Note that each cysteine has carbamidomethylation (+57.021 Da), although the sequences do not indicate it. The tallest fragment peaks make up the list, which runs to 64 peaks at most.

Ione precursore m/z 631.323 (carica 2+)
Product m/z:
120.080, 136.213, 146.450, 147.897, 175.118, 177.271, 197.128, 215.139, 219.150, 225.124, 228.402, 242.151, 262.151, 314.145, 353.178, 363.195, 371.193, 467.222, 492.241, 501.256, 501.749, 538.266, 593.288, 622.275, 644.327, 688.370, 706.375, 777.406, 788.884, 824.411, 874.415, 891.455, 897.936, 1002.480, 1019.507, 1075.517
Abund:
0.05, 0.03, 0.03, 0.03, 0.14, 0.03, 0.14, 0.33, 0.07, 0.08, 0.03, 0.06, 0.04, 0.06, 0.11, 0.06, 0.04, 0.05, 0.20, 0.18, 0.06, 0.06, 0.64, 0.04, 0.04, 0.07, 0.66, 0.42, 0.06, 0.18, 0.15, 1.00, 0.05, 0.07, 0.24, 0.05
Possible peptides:
  ELQNALTETSR: firm
Chemical formula: C51H88N16O21
Monoisotopic mass: 1260.6310 Da
Matched intensity: 85%
Backbone bonds with an ion: 9 of 10
Source protein: Uncharacterized protein LOC113503897 (LOC113503897, A0A7E5WM74)
Protein positions: 219-229
Species: Trichoplusia ni
Observed mass: 1260.631 Da
Stretches of unproven order: E1-L2
Assignments: 891.455 -> y8, 706.375 -> y6, 593.288 -> y5, 777.406 -> y7, 215.139 -> a2, 1019.507 -> y9, 492.241 -> y4, 501.256 -> y9-H2O++, 874.415 -> y8-NH3, 175.118 -> y1, 353.178 -> b3-H2O, 225.124 -> b2-H2O, 688.370 -> y6-H2O, 1002.480 -> y9-NH3, 501.749 -> y9-NH3++, 242.151 -> int LQ, 314.145 -> int QNA, 538.266 -> b5-H2O, 363.195 -> y3, 467.222 -> b4-H2O, 371.193 -> b3, 262.151 -> y2

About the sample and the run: Species listed for the study: Spodoptera frugiperda and Trichoplusia ni. Sample details: strain: High Five; material: cells; extract: tryptic peptides, high pH reversed-phase prefractionated; method: MaxQuant Andromeda peak list, HCD FTMS. Proteins were cut into peptides with trypsin. Multiply charged fragments may be listed at their singly charged m/z, since the data were charge-deconvoluted.